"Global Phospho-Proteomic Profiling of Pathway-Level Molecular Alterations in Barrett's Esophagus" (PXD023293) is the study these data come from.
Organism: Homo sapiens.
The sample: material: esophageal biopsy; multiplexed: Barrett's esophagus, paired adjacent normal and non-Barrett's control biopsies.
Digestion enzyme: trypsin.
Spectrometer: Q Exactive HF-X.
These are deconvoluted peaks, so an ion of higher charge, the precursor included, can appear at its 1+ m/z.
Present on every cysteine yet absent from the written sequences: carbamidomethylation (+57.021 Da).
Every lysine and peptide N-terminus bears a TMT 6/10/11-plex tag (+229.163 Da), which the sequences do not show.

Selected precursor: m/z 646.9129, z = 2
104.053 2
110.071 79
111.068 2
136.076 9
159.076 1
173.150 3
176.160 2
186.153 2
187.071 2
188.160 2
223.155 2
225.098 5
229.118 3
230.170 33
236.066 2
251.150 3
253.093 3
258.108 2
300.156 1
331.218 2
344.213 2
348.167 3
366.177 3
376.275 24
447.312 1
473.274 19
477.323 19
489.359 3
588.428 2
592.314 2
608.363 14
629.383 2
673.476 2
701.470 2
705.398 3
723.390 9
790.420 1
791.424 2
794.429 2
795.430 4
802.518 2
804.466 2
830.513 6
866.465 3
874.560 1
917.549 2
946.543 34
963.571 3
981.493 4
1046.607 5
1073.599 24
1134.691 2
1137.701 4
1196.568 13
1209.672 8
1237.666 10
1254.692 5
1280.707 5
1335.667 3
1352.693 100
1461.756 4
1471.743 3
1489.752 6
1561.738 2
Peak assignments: 376.275 (y1); 489.359 (y2); 588.428 (y3); 331.218 (b1); 592.314 (b4); 705.398 (b5); 804.466 (b6); 917.549 (b7); 230.170 (cleaved tag)
Peptide: TSSSIVLK (90%)
PTMs: only the fixed ones; Elemental formula: C52[13C]8H107N11[15N]2O17; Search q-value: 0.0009; Protein match: E3 ubiquitin-protein ligase LNX (LNX1, Q8TBB1); Position in protein: 581-588; Protein's organism: Homo sapiens; Order not shown by the fragments: none